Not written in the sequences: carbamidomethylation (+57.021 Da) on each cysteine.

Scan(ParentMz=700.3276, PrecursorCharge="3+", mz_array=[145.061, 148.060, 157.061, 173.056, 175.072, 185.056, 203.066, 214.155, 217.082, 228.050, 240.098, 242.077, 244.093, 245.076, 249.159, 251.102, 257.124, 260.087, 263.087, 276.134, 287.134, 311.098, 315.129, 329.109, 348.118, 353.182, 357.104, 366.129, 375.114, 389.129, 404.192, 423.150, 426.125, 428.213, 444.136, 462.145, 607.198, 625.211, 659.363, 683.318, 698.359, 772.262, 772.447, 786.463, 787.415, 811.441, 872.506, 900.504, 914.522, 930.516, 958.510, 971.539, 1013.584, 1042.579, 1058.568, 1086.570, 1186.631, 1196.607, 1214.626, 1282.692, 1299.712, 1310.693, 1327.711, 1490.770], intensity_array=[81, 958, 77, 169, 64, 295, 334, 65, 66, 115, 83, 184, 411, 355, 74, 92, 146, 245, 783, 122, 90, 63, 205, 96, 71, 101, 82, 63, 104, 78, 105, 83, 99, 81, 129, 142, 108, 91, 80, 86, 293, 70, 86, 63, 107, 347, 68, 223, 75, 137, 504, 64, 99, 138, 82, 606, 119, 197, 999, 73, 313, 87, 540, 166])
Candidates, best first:
1. GDAALNRLFQQIYSDGSDE (confidence 99%)
Modified residues: none; Chemical formula: C89H135N25O34; Calculated monoisotopic mass: 2097.9603 Da; Matched intensity: 79%; Protein: Protein SGT1 homolog (SUGT1, Q9Y2Z0); Species: Homo sapiens; Order not shown by the fragments: G1-D2, N6-R7, S14-S17
Annotation:
y1 148.060
y2 263.087
y7 772.262
b2 173.056
b3 244.093
b4 315.129
b5 428.213
b7 698.359
b8 811.441
b9 958.510
b10 1086.570
b11 1214.626
b12 1327.711
b13 1490.770
y2-H2O 245.076
y4-H2O 389.129
b11-H2O 1196.607
b12-NH3 1310.693
a2 145.061
a4 287.134
a9 930.516
a10 1058.568
a11 1186.631
a12 1299.712
int(SD-CO) 175.072
int(SD-H2O) 185.056
int(SD) 203.066
int(SDG-H2O) 242.077
int(YS) 251.102
int(QQ) 257.124
int(SDG) 260.087
int(FQ) 276.134
int(YSD-H2O) 348.118
int(YSD) 366.129
int(DGSD) 375.114
int(FQQ) 404.192
int(YSDG) 423.150

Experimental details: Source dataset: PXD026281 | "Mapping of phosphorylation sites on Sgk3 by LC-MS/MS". Origin (species): Homo sapiens. The study maps phosphorylation sites on recombinant human Sgk3 kinase purified from two expression hosts, insect Sf9 cells and human HEK 293T cells, to check stimulation loop, turn motif and hydrophobic motif phosphorylation. Each purified protein was digested with GluC and analysed by LC-MS/MS. Proteolysis: Glu-C. Acquired on Q Exactive. Charge deconvolution was applied to those fragments whose charge was readable.